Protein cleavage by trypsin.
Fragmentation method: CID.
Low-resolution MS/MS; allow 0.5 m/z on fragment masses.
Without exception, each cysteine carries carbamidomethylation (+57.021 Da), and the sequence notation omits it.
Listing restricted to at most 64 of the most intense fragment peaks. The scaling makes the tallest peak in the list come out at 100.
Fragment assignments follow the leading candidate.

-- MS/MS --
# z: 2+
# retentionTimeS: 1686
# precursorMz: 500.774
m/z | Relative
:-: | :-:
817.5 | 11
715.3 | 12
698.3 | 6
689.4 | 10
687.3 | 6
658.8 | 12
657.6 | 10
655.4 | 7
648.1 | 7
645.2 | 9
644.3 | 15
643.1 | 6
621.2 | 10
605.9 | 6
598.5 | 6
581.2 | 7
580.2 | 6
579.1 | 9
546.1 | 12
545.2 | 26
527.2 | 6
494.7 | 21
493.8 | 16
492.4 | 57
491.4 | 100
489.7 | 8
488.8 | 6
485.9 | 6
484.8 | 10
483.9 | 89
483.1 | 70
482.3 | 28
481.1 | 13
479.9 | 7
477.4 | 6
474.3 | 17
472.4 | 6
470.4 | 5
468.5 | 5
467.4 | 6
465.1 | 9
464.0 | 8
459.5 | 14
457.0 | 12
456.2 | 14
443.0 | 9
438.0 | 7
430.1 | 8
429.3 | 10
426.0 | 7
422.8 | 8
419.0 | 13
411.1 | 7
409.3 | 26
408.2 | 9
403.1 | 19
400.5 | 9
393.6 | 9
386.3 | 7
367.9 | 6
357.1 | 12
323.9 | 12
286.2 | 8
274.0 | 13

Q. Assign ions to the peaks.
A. b4 at 357.1; y3 at 403.1; b5 at 456.2; y4 at 474.3; precursor-H2O^2 at 491.4; y5 at 545.2; y5 isotope at 546.1; y6 at 644.3; y7-NH3 at 698.3; y7 at 715.3

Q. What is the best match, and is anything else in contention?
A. VGEAVAAVER - 0.99

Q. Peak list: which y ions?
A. y3, y4, y5, y6 and y7.

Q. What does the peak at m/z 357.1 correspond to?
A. m/z 357.1 represents b4, namely the first 4 residues (VGEA), charge 1+.

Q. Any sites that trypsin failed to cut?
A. Missed sites: 0.

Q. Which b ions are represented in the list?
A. b4 and b5.